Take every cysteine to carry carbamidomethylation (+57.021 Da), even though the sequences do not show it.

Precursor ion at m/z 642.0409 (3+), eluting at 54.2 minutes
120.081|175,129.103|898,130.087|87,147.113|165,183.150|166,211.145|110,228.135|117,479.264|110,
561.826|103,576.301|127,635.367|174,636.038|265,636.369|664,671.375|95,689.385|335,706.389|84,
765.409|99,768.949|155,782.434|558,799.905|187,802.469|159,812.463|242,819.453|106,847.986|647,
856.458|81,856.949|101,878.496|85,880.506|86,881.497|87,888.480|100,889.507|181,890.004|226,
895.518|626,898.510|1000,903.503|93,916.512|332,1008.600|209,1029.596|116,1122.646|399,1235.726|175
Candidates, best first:
  KTASSTLLNILFRFGQK | 0.99
Molecular formula: C88H146N24O24
Intensity explained: 89%
Backbone bonds with an ion: 13 of 16
Protein: Galactosylceramide sulfotransferase (GAL3ST1, Q99999)
Protein positions: 85-101
Species: Homo sapiens
Precursor neutral mass: 1923.101 Da
Stretches of unproven order: S5-T6, F14-Q16
Fragment ions: 147.113 is y1+ +K, 479.264 is y4+ +FGQ, 635.367 is y5+ +R, 782.434 is y6+ +F, 895.518 is y7+ +L, 1008.600 is y8+ +I, 1122.646 is y9+ +N, 561.826 is y9++, 1235.726 is y10+ +L, 768.949 is y13++ +STL, 812.463 is y14++ +S, 847.986 is y15++ +A, 898.510 is y16++ +T, 576.301 is b6+, 689.385 is b7+ +L, 802.469 is b8+ +L, 916.512 is b9+ +N, 1029.596 is b10+ +I, 889.507 is b16++, 129.103 is y1-H2O+, 130.087 is y1-NH3+, 765.409 is y6-NH3+, 878.496 is y7-NH3+, 890.004 is y16-NH3++, 671.375 is b7-H2O+, 880.506 is b16-H2O++, 636.038 is p-H2O+++, 636.369 is p-NH3+++, 228.135 is internal LN, 120.081 is imm F

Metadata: Species of origin: Homo sapiens. Spectra were acquired by HCD fragmentation.